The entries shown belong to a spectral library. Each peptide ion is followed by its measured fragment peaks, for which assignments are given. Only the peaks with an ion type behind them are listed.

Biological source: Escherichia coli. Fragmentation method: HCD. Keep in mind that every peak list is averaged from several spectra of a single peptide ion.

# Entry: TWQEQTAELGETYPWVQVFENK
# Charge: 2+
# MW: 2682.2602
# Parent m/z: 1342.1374
> x = 230.114, intensity = 7, ann = internal-QT
> x = 244.129, intensity = 17, ann = y_2-NH3
> x = 260.139, intensity = 15, ann = a_2
> x = 261.157, intensity = 25, ann = y_2
> x = 284.139, intensity = 10, ann = internal-PW
> x = 288.134, intensity = 22, ann = b_2
> x = 315.144, intensity = 8, ann = internal-WQ
> x = 368.157, intensity = 6, ann = internal-QEQ-H2O
> x = 372.189, intensity = 10, ann = y_3-H2O
> x = 375.203, intensity = 6, ann = internal-QVF
> x = 383.208, intensity = 9, ann = internal-PWV
> x = 386.166, intensity = 16, ann = internal-QEQ
> x = 390.199, intensity = 9, ann = y_3
> x = 416.193, intensity = 16, ann = b_3
> x = 444.189, intensity = 6, ann = internal-WQE
> x = 487.216, intensity = 6, ann = internal-QEQT
> x = 511.267, intensity = 16, ann = internal-PWVQ
> x = 537.267, intensity = 41, ann = y_4
> x = 545.235, intensity = 14, ann = b_4
> x = 610.337, intensity = 16, ann = internal-PWVQV
> x = 636.337, intensity = 26, ann = y_5
> x = 673.294, intensity = 8, ann = b_5
> x = 746.381, intensity = 9, ann = y_6-H2O
> x = 747.368, intensity = 20, ann = y_6-NH3
> x = 756.333, intensity = 8, ann = b_6-H2O
> x = 764.394, intensity = 42, ann = y_6
> x = 774.343, intensity = 8, ann = b_6
> x = 827.374, intensity = 14, ann = b_7-H2O
> x = 845.381, intensity = 7, ann = b_7
> x = 863.463, intensity = 22, ann = y_7
> x = 956.415, intensity = 11, ann = b_8-H2O
> x = 974.424, intensity = 11, ann = b_8
> x = 1049.533, intensity = 9, ann = y_8
> x = 1069.495, intensity = 9, ann = b_9-H2O
> x = 1087.504, intensity = 8, ann = b_9
> x = 1129.572, intensity = 10, ann = y_9-NH3
> x = 1146.594, intensity = 100, ann = y_9
> x = 1309.657, intensity = 25, ann = y_10
> x = 1410.704, intensity = 18, ann = y_11
> x = 1539.750, intensity = 9, ann = y_12
> x = 1596.770, intensity = 51, ann = y_13
> x = 1709.857, intensity = 20, ann = y_14
> x = 1838.896, intensity = 12, ann = y_15
> x = 1909.938, intensity = 11, ann = y_16
> x = 2010.982, intensity = 10, ann = y_17
$$$$
Est. probability: 99%